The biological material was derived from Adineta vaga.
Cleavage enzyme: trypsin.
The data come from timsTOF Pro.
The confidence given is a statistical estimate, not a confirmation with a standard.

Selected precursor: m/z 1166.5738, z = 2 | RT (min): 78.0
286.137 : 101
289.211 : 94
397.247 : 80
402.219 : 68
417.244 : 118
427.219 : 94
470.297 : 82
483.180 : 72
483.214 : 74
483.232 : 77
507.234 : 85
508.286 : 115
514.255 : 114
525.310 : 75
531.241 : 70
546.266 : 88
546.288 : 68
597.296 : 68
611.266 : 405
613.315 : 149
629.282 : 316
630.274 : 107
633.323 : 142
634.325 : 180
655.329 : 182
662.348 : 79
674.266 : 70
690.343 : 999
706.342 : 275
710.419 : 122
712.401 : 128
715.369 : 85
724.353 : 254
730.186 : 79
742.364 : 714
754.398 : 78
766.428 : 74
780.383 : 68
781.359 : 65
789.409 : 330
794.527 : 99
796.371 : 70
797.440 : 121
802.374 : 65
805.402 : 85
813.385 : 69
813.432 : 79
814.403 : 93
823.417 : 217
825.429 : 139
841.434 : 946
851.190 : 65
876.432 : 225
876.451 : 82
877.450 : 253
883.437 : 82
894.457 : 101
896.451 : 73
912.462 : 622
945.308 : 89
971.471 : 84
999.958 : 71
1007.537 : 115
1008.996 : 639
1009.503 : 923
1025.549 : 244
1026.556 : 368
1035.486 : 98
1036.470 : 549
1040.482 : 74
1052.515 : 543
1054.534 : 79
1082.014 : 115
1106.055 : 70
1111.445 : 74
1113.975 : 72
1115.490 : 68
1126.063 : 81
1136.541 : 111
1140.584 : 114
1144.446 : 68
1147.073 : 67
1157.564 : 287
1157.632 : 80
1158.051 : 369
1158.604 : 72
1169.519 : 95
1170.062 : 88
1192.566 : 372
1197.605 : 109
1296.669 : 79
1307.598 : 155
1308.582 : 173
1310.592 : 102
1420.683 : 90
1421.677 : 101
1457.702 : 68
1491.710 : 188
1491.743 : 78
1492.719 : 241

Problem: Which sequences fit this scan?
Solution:
#1 EVSPDTLVALDGVC[+57.0215]SVGSEEIR, confident, 99%

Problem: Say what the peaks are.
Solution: 417.244 [y3], 427.219 [PDTL internal], 546.288 [y4], 611.266 [b6-H2O], 629.282 [b6], 633.323 [y5], 690.343 [y6], 724.353 [b7-H2O], 742.364 [b7], 789.409 [y7], 813.432 [a8], 823.417 [b8-H2O], 841.434 [b8], 876.451 [y8], 894.457 [b9-H2O], 912.462 [b9], 1007.537 [b10-H2O], 1008.996 [y19^2+], 1009.503 [y19^2+ 13C], 1025.549 [b10], 1036.470 [y9], 1052.515 [y20^2+], 1140.584 [b11], 1157.564 [prec-H2O^2+], 1158.051 [prec-NH3^2+], 1192.566 [y11], 1197.605 [b12], 1296.669 [b13], 1307.598 [y12], 1420.683 [y13], 1421.677 [y13 13C], 1491.710 [y14], 1492.719 [y14 13C]

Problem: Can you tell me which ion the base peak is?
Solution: m/z 690.343 = y6; the last 6 residues (GSEEIR), charge 1+.